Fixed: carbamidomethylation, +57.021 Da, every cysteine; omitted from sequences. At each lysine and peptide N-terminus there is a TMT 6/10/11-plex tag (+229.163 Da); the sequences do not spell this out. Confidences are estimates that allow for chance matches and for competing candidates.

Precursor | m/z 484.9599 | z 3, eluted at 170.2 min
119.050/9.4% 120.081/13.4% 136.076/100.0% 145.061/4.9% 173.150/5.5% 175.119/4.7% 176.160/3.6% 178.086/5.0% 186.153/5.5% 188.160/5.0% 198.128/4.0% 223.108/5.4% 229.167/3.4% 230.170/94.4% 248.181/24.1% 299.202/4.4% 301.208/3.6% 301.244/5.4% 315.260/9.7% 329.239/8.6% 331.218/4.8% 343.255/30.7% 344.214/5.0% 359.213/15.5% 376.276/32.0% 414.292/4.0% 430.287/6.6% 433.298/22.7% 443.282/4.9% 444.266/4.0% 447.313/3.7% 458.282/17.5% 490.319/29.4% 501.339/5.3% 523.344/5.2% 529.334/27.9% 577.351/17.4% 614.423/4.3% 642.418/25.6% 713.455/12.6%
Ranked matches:
* LWLAYSGGK (confidence 99%)
Mods: only the fixed ones
Calculated monoisotopic mass: 1451.8542 Da
Observed mass: 1451.858 Da
Residues whose order the peaks leave open: none
Fragment ions: {"imm(Y)": 136.076, "SG internal": 145.061, "cleaved tag": 230.170, "a1": 315.260, "b1": 343.255, "y1": 376.276, "y2": 433.298, "y3": 490.319, "a2": 501.339, "b2": 529.334, "y4": 577.351, "a3": 614.423, "b3": 642.418, "b4": 713.455}

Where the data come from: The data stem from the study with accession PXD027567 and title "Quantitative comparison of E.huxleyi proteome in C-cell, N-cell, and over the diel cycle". The sample material stems from Emiliania huxleyi. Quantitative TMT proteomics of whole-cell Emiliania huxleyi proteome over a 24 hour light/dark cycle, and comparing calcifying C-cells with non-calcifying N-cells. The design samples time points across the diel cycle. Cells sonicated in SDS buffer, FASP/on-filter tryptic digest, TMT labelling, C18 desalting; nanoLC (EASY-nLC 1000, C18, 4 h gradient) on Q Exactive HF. The enzyme used for digestion was trypsin. Fragmentation was carried out by HCD, with Q Exactive HF as the instrument.